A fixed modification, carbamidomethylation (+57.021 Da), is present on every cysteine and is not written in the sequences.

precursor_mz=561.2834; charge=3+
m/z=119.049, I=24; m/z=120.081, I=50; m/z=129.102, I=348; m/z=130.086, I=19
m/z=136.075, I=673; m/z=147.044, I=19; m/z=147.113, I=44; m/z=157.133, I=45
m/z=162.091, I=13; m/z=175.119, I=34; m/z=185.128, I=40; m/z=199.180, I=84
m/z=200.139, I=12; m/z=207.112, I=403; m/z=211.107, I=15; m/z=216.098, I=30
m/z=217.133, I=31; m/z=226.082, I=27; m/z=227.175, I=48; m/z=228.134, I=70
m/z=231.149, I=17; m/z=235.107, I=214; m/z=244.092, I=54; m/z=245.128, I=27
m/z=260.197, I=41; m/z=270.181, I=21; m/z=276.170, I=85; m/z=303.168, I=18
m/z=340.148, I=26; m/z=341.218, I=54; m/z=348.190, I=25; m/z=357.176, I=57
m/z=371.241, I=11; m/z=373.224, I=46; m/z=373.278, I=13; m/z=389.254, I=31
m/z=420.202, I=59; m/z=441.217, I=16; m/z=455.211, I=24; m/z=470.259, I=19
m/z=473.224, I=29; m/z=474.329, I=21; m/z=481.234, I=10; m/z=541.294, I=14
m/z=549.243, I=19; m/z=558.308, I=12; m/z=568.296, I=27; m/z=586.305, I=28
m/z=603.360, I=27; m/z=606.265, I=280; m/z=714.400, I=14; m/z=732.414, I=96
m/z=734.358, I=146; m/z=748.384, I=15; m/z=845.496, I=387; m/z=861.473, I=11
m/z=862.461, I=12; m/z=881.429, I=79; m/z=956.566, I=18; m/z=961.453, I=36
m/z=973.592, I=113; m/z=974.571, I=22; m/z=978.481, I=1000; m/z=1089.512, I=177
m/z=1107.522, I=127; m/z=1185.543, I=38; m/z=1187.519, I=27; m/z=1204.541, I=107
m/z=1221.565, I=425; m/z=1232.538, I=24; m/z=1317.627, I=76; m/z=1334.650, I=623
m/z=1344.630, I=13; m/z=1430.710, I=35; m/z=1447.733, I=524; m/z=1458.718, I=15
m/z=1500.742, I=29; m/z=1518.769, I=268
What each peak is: 175.119 -> y1 +R, 420.202 -> y3 +MN, 549.243 -> y4 +E, 606.265 -> y5 +G, 734.358 -> y6 +K, 881.429 -> y7 +F, 441.217 -> y7(2+), 978.481 -> y8 +P, 1107.522 -> y9 +E, 1221.565 -> y10 +N, 1334.650 -> y11 +L, 1447.733 -> y12 +I, 1518.769 -> y13 +A, 235.107 -> b2 +YA, 348.190 -> b3 +I, 961.453 -> y8-NH3, 481.234 -> y8-NH3(2+), 1089.512 -> y9-H2O, 1204.541 -> y10-NH3, 1317.627 -> y11-NH3, 1430.710 -> y12-NH3, 207.112 -> a2, 157.133 -> internal AI-CO, 185.128 -> internal AI, 199.180 -> internal IL-CO, 200.139 -> internal LN-CO, 216.098 -> internal NE-CO, 217.133 -> internal PF-CO, 226.082 -> internal NE-H2O, 227.175 -> internal IL, 228.134 -> internal LN, 244.092 -> internal NE, 245.128 -> internal PF, 276.170 -> internal FK, 341.218 -> internal ILN, 357.176 -> internal LNE, 373.224 -> internal PFK, 470.259 -> internal ILNE, 120.081 -> Imm-F, 136.075 -> Imm-Y
First choice: YAILNEPFKGEMNR
Chance of being right: 0.99
Monoisotopic mass: 1680.8294 Da; Error: -0.6 ppm; Matched intensity: 79%; Bonds covered: 12 of 13; Neutral mass: 1680.828 Da; Residues whose order the peaks leave open: M12-N13

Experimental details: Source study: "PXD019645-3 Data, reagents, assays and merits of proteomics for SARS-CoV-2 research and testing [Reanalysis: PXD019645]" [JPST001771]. Sample conditions: material: cells. The peptides result from digestion with trypsin. Mass spectrometer used: Orbitrap Fusion Lumos.